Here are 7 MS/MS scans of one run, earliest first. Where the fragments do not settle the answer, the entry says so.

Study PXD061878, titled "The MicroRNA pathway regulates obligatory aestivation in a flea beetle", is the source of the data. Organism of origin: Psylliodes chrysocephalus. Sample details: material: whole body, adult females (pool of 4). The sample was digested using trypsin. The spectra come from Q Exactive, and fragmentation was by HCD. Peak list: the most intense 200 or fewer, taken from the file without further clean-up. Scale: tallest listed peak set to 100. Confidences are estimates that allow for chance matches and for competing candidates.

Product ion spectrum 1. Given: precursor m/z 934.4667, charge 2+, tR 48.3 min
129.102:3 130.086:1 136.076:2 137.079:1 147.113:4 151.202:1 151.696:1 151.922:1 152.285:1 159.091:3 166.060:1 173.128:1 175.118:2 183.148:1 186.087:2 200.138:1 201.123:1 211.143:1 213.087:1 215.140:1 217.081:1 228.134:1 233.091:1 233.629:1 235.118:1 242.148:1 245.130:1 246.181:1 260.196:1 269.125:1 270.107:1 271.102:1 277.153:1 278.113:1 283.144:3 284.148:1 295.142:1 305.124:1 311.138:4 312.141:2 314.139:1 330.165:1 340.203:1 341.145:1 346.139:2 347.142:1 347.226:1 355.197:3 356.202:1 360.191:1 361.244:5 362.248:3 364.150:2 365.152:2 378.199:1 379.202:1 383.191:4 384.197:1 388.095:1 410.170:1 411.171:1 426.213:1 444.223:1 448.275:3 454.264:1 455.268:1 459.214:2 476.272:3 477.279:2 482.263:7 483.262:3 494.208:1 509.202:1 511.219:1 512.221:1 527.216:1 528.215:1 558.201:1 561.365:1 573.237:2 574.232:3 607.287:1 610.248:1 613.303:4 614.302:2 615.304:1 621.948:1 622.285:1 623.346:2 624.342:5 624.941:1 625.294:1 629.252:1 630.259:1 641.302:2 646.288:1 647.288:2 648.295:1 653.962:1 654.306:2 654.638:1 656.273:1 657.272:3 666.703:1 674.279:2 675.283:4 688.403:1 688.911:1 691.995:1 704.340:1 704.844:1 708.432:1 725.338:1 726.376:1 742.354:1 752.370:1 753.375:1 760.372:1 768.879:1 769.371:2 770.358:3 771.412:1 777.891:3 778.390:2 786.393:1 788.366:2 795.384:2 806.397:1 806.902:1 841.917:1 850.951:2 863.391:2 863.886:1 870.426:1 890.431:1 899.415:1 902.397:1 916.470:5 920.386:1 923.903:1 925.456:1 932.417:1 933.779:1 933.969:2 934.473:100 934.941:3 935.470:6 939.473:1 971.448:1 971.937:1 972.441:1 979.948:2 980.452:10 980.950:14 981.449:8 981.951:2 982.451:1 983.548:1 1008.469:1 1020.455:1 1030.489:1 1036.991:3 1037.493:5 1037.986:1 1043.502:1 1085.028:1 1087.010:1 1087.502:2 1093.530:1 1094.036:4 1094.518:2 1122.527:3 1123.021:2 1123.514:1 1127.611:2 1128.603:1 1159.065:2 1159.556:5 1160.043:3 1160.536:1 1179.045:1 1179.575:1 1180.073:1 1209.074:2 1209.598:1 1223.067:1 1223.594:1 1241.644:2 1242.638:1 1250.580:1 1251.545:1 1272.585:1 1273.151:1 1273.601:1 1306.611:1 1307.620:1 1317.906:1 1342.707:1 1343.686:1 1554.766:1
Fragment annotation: 147.113 y1+; 246.181 y2+; 347.226 y3+; 448.275 y4+; 561.365 y5+; 708.432 y6+; 983.548 y8+; 1127.611 y10+; 1241.644 y11+; 1342.707 y12+; 1554.766 y14+; 777.891 y14++; 806.397 y15++; 841.917 y16++; 186.087 b2+; 314.139 b4+; 129.102 y1-H2O+; 130.086 y1-NH3+; 768.879 y14-H2O++; 769.371 y14-NH3++; 890.431 y17-NH3++; 509.202 b6-NH3+; 610.248 b7-NH3+; 925.456 prec-H2O++; 778.390 y14++ 13C; 806.902 y15++ 13C; 1242.638 y11+ 13C
Best match: ANAGPDTNGSQFFITTVK (very likely)
Organism: Psylliodes chrysocephalus

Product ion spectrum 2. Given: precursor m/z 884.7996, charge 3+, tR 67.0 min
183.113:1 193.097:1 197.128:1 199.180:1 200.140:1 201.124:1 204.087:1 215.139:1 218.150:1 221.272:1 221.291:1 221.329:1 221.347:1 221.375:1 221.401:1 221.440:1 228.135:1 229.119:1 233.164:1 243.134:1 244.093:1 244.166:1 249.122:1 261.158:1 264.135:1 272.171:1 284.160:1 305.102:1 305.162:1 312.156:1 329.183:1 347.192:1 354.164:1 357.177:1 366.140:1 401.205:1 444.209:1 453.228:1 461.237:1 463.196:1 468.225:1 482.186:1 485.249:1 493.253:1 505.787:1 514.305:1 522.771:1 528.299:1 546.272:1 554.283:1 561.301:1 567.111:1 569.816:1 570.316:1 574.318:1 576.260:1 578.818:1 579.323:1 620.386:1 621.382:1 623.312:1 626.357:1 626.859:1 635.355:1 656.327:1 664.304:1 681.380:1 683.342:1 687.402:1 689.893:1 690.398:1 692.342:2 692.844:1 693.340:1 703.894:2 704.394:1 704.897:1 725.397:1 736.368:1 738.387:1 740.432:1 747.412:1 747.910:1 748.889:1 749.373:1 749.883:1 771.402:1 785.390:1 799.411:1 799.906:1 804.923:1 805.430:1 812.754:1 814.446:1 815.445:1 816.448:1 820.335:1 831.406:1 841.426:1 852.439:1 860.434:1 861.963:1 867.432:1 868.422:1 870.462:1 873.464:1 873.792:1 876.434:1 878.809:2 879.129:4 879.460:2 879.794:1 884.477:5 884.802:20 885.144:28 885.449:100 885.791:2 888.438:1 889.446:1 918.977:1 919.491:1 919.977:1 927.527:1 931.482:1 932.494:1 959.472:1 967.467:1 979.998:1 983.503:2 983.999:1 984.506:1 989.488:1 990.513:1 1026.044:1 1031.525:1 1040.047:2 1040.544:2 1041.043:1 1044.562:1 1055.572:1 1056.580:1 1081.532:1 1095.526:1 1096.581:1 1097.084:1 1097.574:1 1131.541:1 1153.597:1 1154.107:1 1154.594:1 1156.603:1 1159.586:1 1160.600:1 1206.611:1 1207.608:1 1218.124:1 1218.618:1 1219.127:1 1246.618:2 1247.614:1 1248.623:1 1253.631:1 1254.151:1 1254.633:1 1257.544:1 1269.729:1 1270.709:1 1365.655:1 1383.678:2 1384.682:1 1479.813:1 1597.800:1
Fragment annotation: 218.150 y2+; 347.192 y3+; 461.237 y4+; 574.318 y5+; 687.402 y6+; 816.448 y7+; 931.482 y8+; 1044.562 y9+; 1159.586 y10+; 1246.618 y11+; 1383.678 y12+; 692.342 y12++; 748.889 y13++; 1597.800 y14+; 799.411 y14++; 814.446 b6+; 927.527 b7+; 1055.572 b8+; 528.299 b8++; 578.818 b9++; 1269.729 b10+; 635.355 b10++; 703.894 b11++; 747.412 b12++; 804.923 b13++; 918.977 b15++; 983.503 b16++; 1040.047 b17++; 1096.581 b18++; 1153.597 b19++; 1218.124 b20++; 1253.631 b21++; 200.140 y2-H2O+; 201.124 y2-NH3+; 329.183 y3-H2O+; 444.209 y4-NH3+; 1365.655 y12-H2O+; 683.342 y12-H2O++; 569.816 b9-H2O++; 626.357 b10-H2O++; 738.387 b12-H2O++; 1031.525 b17-NH3++; 878.809 prec-H2O+++; 879.129 prec-NH3+++; 884.802 prec+++; 197.128 int(TL-H2O); 215.139 int(TL); 228.135 int(LN); 229.119 int(DL); 243.134 int(LE); 244.093 int(NE); 357.177 int(LNE); 570.316 b9-H2O++ 13C; 579.323 b9++ 13C; 626.859 b10-H2O++ 13C; 692.844 y12++ 13C; 693.340 y12++ 13C2; 704.394 b11++ 13C; 704.897 b11++ 13C2; 747.910 b12++ 13C; 799.906 y14++ 13C; 805.430 b13++ 13C; 815.445 b6+ 13C; 879.460 prec-NH3+++ 13C; 879.794 prec-NH3+++ 13C2; 885.144 prec+++ 13C; 932.494 y8+ 13C; 983.999 b16++ 13C; 984.506 b16++ 13C2; 1040.544 b17++ 13C; 1041.043 b17++ 13C2; 1056.580 b8+ 13C; 1097.084 b18++ 13C; 1154.107 b19++ 13C; 1218.618 b20++ 13C; 1219.127 b20++ 13C2; 1247.614 y11+ 13C; 1248.623 y11+ 13C2; 1384.682 y12+ 13C
Best match: RK(+57.02)LETELQTLHSDLDELLNEAK (long shot); or RKLETE(+57.02)LQTLHSDLDELLNEAK (long shot); or RKLE(+57.02)TELQTLHSDLDELLNEAK (long shot)
Too few site-determining ions to place the modification firmly.

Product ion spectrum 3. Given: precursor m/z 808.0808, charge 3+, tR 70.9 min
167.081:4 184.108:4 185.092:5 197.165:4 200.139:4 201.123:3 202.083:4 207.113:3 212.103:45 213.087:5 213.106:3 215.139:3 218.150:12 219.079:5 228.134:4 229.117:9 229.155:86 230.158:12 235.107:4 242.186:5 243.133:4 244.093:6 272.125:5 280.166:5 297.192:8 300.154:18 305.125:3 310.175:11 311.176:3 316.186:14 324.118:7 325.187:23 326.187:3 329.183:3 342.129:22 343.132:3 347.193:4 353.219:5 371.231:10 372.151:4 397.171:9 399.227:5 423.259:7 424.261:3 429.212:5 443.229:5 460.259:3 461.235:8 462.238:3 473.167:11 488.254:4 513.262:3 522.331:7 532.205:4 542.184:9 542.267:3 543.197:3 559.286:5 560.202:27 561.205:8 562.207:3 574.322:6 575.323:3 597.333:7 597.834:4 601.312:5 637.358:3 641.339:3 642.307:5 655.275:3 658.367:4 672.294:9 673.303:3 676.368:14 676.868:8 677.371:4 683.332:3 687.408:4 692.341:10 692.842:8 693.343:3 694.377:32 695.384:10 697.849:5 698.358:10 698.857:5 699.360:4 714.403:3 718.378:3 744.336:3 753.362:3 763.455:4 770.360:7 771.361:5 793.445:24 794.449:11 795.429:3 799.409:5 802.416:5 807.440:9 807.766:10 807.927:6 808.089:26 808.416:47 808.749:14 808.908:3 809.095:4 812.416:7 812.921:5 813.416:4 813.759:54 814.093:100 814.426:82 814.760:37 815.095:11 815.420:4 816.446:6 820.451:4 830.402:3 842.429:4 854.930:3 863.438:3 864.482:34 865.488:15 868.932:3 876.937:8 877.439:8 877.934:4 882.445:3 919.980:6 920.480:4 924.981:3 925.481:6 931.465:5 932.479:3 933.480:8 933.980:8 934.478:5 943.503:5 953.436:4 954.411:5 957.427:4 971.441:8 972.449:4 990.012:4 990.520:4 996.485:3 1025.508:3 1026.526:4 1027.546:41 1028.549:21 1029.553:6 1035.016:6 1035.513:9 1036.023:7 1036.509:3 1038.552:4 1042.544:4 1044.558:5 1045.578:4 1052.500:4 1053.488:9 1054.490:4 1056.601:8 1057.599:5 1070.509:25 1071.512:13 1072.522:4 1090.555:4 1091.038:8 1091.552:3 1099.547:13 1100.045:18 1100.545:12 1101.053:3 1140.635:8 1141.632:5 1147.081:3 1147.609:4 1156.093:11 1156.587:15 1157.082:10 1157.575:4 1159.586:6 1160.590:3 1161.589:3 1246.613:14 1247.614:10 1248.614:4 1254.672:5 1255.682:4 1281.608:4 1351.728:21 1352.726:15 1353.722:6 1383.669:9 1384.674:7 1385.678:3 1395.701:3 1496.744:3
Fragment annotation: 310.175 y2+; 423.259 y3+; 522.331 y4+; 637.358 y5+; 694.377 y6+; 793.445 y7+; 864.482 y8+; 1027.546 y9+; 1140.635 y10+; 1254.672 y11+; 1351.728 y12+; 676.368 y12++; 229.117 b2+; 300.154 b3+; 399.227 b4+; 513.262 b5+; 642.307 b6+; 770.360 b7+; 971.441 b9+; 1070.509 b10+; 1281.608 b12+; 953.436 b9-H2O+; 954.411 b9-NH3+; 1052.500 b10-H2O+; 1053.488 b10-NH3+; 201.123 a2+; 371.231 a4+; 228.134 int(AVG); 272.125 int(VGD); 325.187 int(PNI); 372.151 int(NEQ); 429.212 int(QSNV); 559.286 int(PNIYA); 311.176 y2+ 13C; 326.187 int(PNI) 13C; 424.261 y3+ 13C; 676.868 y12++ 13C; 677.371 y12++ 13C2; 695.384 y6+ 13C; 771.361 b7+ 13C; 794.449 y7+ 13C; 865.488 y8+ 13C; 972.449 b9+ 13C; 1028.549 y9+ 13C; 1029.553 y9+ 13C2; 1054.490 b10-NH3+ 13C; 1071.512 b10+ 13C; 1072.522 b10+ 13C2; 1141.632 y10+ 13C; 1255.682 y11+ 13C; 1352.726 y12+ 13C; 1353.722 y12+ 13C2
Best match: IDAVNEQSNVPNIYAVGDVLYK selected as M+1 (very likely)

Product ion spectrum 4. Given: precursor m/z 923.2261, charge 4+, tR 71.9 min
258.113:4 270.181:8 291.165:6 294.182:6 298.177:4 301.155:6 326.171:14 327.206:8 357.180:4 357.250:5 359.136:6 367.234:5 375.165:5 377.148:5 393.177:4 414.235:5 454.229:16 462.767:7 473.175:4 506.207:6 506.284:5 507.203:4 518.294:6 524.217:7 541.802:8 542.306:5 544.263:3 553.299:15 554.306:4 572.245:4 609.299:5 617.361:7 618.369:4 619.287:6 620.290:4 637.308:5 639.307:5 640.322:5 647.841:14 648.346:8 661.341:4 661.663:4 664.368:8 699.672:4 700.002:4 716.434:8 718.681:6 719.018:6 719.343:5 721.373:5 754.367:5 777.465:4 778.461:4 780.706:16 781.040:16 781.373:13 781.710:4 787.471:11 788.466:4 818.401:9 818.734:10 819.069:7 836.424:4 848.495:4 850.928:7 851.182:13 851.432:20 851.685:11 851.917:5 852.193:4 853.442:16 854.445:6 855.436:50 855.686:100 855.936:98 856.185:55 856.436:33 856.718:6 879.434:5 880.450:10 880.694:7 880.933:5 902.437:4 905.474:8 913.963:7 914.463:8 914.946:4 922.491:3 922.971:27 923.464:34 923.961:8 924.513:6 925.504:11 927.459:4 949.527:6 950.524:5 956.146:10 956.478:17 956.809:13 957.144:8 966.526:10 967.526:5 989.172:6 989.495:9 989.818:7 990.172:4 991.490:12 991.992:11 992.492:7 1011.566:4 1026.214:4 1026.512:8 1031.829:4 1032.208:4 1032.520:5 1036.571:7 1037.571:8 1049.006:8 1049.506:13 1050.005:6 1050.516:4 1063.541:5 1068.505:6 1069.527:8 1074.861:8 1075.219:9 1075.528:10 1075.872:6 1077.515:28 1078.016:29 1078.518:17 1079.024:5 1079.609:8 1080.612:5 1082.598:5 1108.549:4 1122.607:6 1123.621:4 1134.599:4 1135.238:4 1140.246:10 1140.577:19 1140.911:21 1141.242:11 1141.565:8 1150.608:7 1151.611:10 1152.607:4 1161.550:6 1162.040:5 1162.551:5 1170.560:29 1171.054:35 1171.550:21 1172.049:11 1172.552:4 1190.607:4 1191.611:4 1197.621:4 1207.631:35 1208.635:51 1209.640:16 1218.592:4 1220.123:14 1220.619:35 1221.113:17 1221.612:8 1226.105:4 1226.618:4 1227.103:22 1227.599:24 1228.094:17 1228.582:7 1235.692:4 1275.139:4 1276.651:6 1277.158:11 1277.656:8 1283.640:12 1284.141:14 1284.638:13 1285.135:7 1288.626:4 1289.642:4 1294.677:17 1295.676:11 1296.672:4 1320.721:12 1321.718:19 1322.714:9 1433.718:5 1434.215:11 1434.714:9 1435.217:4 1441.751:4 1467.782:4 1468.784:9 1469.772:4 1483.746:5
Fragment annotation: 291.165 y3+; 518.294 y5+; 617.361 y6+; 716.434 y7+; 787.471 y8+; 462.767 y9++; 1011.566 y10+; 506.284 y10++; 1082.598 y11+; 541.802 y11++; 1197.621 y12+; 1294.677 y13+; 647.841 y13++; 1441.751 y14+; 721.373 y14++; 991.490 y19++; 1049.006 y20++; 699.672 y20+++; 1077.515 y21++; 718.681 y21+++; 1170.560 y22++; 780.706 y22+++; 1227.103 y23++; 818.401 y23+++; 1283.640 y24++; 1433.718 y27++; 956.146 y27+++; 989.172 y28+++; 1074.861 y30+++; 1140.246 y32+++; 855.436 y32++++; 270.181 b3+; 367.234 b4+; 1122.607 b11+; 1235.692 b12+; 1068.505 y21-H2O++; 1161.550 y22-H2O++; 1218.592 y23-NH3++; 1275.139 y24-NH3++; 326.171 int(PVE); 357.180 int(VEQ); 359.136 int(WGN(+0.98)); 414.235 int(SNVI); 454.229 int(PVEQ); 553.299 int(PVEQV); 542.306 y11++ 13C; 554.306 int(PVEQV) 13C; 618.369 y6+ 13C; 648.346 y13++ 13C; 700.002 y20+++ 13C; 719.018 y21+++ 13C; 781.040 y22+++ 13C; 781.373 y22+++ 13C2; 781.710 y22+++ 13C3; 818.734 y23+++ 13C; 819.069 y23+++ 13C2; 855.686 y32++++ 13C; 855.936 y32++++ 13C2; 856.185 y32++++ 13C3; 956.478 y27+++ 13C; 956.809 y27+++ 13C2; 957.144 y27+++ 13C3; 991.992 y19++ 13C; 992.492 y19++ 13C2; 1049.506 y20++ 13C; 1050.005 y20++ 13C2; 1078.016 y21++ 13C; 1078.518 y21++ 13C2; 1079.024 y21++ 13C3; 1140.577 y32+++ 13C; 1140.911 y32+++ 13C2; 1141.242 y32+++ 13C3; 1171.054 y22++ 13C; 1171.550 y22++ 13C2; 1172.049 y22++ 13C3; 1227.599 y23++ 13C; 1228.094 y23++ 13C2; 1284.141 y24++ 13C; 1284.638 y24++ 13C2; 1285.135 y24++ 13C3; 1295.676 y13+ 13C; 1296.672 y13+ 13C2; 1434.215 y27++ 13C; 1434.714 y27++ 13C2; 1435.217 y27++ 13C3
Best match: IGVPVEQVSNVIIWGN(+0.98)HSSTQFPDASHAVVNLSGK selected as M+2 (likely); or IGVPVEQVSNVIIWGNHSSTQ(+0.98)FPDASHAVVNLSGK selected as M+2 (long shot)
Organism: Psylliodes chrysocephalus

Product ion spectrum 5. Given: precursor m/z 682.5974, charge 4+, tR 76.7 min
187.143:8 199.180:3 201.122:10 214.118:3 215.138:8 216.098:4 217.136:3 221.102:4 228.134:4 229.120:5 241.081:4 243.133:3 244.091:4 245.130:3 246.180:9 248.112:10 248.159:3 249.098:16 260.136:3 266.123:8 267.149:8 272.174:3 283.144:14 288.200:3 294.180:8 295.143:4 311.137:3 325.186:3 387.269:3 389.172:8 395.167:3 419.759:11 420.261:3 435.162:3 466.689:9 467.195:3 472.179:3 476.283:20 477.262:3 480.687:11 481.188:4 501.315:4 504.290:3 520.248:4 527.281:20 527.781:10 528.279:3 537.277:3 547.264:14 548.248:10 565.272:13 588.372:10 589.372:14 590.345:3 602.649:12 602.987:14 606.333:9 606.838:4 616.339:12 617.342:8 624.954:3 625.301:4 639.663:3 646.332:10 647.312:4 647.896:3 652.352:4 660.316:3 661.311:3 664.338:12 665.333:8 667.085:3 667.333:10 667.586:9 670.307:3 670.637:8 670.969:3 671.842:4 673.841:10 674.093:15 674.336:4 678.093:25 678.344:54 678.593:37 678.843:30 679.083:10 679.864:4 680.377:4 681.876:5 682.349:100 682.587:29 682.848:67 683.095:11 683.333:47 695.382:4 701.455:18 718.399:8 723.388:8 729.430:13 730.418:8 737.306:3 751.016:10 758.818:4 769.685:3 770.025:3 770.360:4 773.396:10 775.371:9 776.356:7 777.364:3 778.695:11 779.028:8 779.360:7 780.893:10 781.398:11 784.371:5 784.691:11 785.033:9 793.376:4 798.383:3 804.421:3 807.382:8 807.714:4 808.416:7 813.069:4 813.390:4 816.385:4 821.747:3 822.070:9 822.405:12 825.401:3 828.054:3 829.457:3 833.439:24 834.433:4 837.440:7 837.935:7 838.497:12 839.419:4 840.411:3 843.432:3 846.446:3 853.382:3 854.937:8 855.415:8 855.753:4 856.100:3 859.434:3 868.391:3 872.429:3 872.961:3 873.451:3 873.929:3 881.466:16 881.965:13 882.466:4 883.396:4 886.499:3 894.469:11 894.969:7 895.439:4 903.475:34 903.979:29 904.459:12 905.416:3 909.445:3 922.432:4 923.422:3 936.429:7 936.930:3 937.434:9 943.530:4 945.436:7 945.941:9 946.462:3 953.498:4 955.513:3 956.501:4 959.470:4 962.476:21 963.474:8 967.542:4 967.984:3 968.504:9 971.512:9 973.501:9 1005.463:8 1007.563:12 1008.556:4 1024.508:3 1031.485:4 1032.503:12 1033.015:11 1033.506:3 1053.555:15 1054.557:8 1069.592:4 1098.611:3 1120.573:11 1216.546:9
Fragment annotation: 246.180 y2+; 588.372 y5+; 701.455 y6+; 838.497 y7+; 419.759 y7++; 616.339 y10++; 804.421 y13++; 854.937 y14++; 903.475 y15++; 602.649 y15+++; 967.984 y16++; 1032.503 y17++; 266.123 b2+; 395.167 b3+; 565.272 b5+; 283.144 b5++; 664.338 b6+; 793.376 b7+; 922.432 b8+; 945.436 b16++; 828.054 b21+++; 846.446 y14-NH3++; 894.469 y15-H2O++; 959.470 y16-NH3++; 248.112 b2-H2O+; 249.098 b2-NH3+; 435.162 b4-NH3+; 547.264 b5-H2O+; 548.248 b5-NH3+; 646.332 b6-H2O+; 647.312 b6-NH3+; 775.371 b7-H2O+; 776.356 b7-NH3+; 625.301 b11-H2O++; 936.429 b16-H2O++; 1005.463 b17-NH3++; 537.277 a5+; 678.093 prec-H2O++++; 678.344 prec-NH3++++; 420.261 y7++ 13C; 602.987 y15+++ 13C; 678.593 prec-NH3++++ 13C; 678.843 prec-NH3++++ 13C2; 777.364 b7-NH3+ 13C; 894.969 y15-H2O++ 13C; 903.979 y15++ 13C; 936.930 b16-H2O++ 13C; 945.941 b16++ 13C
Best match: QHEGIVEEPTFQTILEHIQTLVK + a calcium ion in place of two protons (+37.947 Da) (site open) (toss-up)

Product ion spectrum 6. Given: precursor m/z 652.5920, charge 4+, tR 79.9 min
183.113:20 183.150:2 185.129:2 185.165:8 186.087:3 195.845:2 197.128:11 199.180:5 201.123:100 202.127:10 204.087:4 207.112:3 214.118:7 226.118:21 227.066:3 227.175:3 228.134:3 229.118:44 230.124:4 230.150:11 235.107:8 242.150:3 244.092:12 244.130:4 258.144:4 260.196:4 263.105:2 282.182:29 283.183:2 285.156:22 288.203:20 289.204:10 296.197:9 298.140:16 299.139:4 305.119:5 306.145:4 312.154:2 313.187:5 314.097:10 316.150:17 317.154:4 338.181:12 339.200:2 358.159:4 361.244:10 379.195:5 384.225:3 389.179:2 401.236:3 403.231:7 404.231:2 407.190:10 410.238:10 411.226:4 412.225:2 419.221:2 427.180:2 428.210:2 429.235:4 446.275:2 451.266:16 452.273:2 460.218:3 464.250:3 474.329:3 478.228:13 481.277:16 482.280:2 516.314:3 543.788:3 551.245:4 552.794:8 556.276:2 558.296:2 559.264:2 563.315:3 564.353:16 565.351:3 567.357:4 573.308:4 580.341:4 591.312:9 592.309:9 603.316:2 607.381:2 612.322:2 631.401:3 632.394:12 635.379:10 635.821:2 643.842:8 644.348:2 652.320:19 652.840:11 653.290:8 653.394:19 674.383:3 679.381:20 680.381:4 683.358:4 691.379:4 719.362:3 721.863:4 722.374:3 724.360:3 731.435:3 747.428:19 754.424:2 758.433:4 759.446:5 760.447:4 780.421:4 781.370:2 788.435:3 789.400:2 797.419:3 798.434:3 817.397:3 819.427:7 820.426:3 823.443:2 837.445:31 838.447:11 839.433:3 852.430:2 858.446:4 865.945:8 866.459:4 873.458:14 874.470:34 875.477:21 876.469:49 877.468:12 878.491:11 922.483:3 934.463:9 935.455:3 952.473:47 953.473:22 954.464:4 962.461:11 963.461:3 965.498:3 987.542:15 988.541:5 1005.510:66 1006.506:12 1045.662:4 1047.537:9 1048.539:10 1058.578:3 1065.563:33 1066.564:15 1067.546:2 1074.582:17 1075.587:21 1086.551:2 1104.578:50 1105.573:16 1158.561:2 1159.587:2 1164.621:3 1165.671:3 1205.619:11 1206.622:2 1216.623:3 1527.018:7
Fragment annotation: 338.181 y2+; 451.266 y3+; 564.353 y4+; 679.381 y5+; 780.421 y6+; 837.445 y7+; 419.221 y7++; 952.473 y8+; 1065.563 y9+; 1164.621 y10+; 244.130 b3+; 407.190 b4+; 478.228 b5+; 591.312 b6+; 719.362 b7+; 962.461 b9+; 1158.561 b11+; 819.427 y7-H2O+; 934.463 y8-H2O+; 1047.537 y9-H2O+; 1048.539 y9-NH3+; 226.118 b3-H2O+; 389.179 b4-H2O+; 460.218 b5-H2O+; 573.308 b6-H2O+; 379.195 a4+; 563.315 a6+; 691.379 a7+; 285.156 int(VNA); 296.197 int(PVV); 306.145 int(AYA); 313.187 int(ALQ); 384.225 int(VVNA); 410.238 int(PVVN); 428.210 int(ALQD); 481.277 int(PVVNA); 580.341 int(PVVNAV); 452.273 y3+ 13C; 482.280 int(PVVNA) 13C; 680.381 y5+ 13C; 820.426 y7-H2O+ 13C; 838.447 y7+ 13C; 953.473 y8+ 13C; 963.461 b9+ 13C; 1066.564 y9+ 13C
Best match: ATAYALQDQPVVNAVIDGTDILYR selected as M+1 (near certain)
Organism: Psylliodes chrysocephalus

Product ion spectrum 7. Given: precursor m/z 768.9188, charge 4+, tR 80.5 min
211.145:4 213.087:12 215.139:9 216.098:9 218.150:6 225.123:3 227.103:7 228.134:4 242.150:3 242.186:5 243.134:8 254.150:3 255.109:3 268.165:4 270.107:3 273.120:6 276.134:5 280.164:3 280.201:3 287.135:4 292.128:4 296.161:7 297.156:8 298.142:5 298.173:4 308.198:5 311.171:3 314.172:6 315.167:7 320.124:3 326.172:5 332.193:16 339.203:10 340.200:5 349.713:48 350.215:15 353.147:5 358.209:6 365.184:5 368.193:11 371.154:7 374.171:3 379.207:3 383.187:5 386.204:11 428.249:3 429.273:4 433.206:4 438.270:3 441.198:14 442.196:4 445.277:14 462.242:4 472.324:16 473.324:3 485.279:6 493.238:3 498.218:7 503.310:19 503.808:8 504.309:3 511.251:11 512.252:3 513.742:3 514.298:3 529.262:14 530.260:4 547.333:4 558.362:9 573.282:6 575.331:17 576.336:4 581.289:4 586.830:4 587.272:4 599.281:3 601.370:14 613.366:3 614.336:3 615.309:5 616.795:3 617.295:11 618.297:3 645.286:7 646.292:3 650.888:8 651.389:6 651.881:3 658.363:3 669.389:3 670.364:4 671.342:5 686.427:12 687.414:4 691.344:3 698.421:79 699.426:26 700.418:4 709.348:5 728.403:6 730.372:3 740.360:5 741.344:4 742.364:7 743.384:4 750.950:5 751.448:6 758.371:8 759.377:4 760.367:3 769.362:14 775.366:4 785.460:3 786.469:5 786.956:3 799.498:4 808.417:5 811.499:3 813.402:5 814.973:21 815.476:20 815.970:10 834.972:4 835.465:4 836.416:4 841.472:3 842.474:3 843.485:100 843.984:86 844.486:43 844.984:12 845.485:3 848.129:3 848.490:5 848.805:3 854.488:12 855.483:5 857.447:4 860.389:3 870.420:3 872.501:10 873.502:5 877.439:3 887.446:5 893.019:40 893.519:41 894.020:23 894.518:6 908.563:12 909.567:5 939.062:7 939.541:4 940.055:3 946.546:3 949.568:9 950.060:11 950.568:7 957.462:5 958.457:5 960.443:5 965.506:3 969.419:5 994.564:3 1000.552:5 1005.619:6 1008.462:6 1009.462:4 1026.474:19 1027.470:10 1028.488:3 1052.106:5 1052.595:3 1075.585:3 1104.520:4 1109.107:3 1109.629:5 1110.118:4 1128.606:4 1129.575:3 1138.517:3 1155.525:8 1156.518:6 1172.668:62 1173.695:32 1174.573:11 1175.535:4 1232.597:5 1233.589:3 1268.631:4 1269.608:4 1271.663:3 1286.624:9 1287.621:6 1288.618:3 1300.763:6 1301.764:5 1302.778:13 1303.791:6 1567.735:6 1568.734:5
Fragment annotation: 218.150 y2+; 332.193 y3+; 445.277 y4+; 558.362 y5+; 686.427 y6+; 799.498 y7+; 1172.668 y10+; 1300.763 y11+; 650.888 y11++; 750.950 y13++; 786.469 y14++; 814.973 y15++; 843.485 y16++; 893.019 y17++; 949.568 y18++; 1109.107 y21++; 848.129 y24+++; 243.134 b2+; 314.172 b3+; 529.262 b5+; 741.344 b7+; 1026.474 b10+; 1286.624 b12+; 315.167 y3-NH3+; 428.249 y4-NH3+; 669.389 y6-NH3+; 698.421 y12-H2O++; 834.972 y16-NH3++; 225.123 b2-H2O+; 296.161 b3-H2O+; 511.251 b5-H2O+; 836.416 b8-H2O+; 1008.462 b10-H2O+; 1155.525 b11-H2O+; 1268.631 b12-H2O+; 1269.608 b12-NH3+; 215.139 a2+; 213.087 int(PD); 216.098 int(SQ); 227.103 int(PE); 228.134 int(IN); 242.150 int(IQ); 242.186 int(LK); 273.120 int(GGAS); 287.135 int(ASQ); 320.124 int(DGF); 326.172 int(PDI); 374.171 int(PEF); 433.206 int(IDGF); 441.198 int(PDID); 498.218 int(PDIDG); 645.286 int(PDIDGF); 728.403 int(PEFIQI); 512.252 b5-H2O+ 13C; 530.260 b5+ 13C; 646.292 int(PDIDGF) 13C; 651.389 y11++ 13C; 751.448 y13++ 13C; 815.476 y15++ 13C; 815.970 y15++ 13C2; 843.984 y16++ 13C; 844.486 y16++ 13C2; 844.984 y16++ 13C3; 893.519 y17++ 13C; 894.020 y17++ 13C2; 894.518 y17++ 13C3; 1009.462 b10-H2O+ 13C; 1027.470 b10+ 13C; 1287.621 b12+ 13C; 1288.618 b12+ 13C2; 1301.764 y11+ 13C; 1302.778 y11+ 13C2; 1303.791 y11+ 13C3
Best match: ELASQPDIDGFLVGGASLKPEFIQIINAK selected as M+2 (near certain)
Organism: Psylliodes chrysocephalus